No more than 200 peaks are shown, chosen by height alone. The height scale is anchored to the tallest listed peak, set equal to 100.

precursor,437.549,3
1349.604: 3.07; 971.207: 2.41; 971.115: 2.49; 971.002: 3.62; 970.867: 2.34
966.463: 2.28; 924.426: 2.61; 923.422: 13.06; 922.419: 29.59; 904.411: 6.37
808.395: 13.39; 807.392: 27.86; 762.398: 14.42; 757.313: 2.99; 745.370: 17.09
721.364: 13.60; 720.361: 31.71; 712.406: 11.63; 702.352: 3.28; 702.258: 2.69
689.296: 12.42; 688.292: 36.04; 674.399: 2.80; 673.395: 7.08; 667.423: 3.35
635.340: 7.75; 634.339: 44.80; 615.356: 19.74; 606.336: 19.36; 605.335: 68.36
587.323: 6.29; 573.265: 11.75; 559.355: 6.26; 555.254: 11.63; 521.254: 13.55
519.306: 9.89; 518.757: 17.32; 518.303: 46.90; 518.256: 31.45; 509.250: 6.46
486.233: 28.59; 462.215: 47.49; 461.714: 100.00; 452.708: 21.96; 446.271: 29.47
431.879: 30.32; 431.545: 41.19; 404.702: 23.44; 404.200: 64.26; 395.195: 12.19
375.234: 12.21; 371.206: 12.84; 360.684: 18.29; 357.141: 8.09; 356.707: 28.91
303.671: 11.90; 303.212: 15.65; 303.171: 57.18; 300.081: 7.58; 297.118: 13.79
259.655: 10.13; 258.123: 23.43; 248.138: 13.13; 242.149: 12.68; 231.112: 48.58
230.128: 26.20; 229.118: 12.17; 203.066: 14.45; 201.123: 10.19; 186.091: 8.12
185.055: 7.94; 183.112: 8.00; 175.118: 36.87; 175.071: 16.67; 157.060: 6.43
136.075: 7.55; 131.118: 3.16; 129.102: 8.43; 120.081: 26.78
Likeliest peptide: QFLDSDSSQKR
ID confidence: 99%
Molecular formula: C54H87N17O21; Theoretical neutral mass: 1309.6262 Da; Source protein: Uncharacterized protein (SS50377_16512, V6LGX7); Species: Spironucleus salmonicida
Matched peaks: immonium F at 120.08, SS-H2O internal at 157.06, SS internal at 175.07, y1+ at 175.12, DS-H2O internal at 185.06, LD-CO internal at 201.12, DS internal at 203.07, LD internal at 229.12, a2+ at 248.14, b2-H2O+ at 258.12, y4++ at 259.66, y5++ at 303.17, y2+ at 303.21, y5++ M+1 at 303.67, y6++ at 360.68, b3-H2O+ at 371.21, y7-H2O++ at 395.20, y7++ at 404.20, y7++ M+1 at 404.70, p-H2O+++ at 431.55, p-H2O+++ M+1 at 431.88, y8-H2O++ at 452.71, y8++ at 461.71, y8++ M+1 at 462.22, b4-H2O+ at 486.23, y9-H2O++ at 509.25, y9++ at 518.26, y4+ at 518.30, y9++ M+1 at 518.76, y4+ M+1 at 519.31, b5-H2O+ at 573.27, y5-H2O+ at 587.32, y5+ at 605.34, y5+ M+1 at 606.34, b6-H2O+ at 688.29, b6-H2O+ M+1 at 689.30, y6-H2O+ at 702.35, y6+ at 720.36, y6+ M+1 at 721.36, y7+ at 807.39, y7+ M+1 at 808.40, y8-H2O+ at 904.41, y8+ at 922.42, y8+ M+1 at 923.42, y8+ M+2 at 924.43

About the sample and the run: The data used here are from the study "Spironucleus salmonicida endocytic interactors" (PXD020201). This sample is of Spironucleus salmonicida origin. Recorded for this sample: extract: native anti-HA co-immunoprecipitation eluate. Digest: trypsin. Instrument used: Orbitrap Fusion Lumos.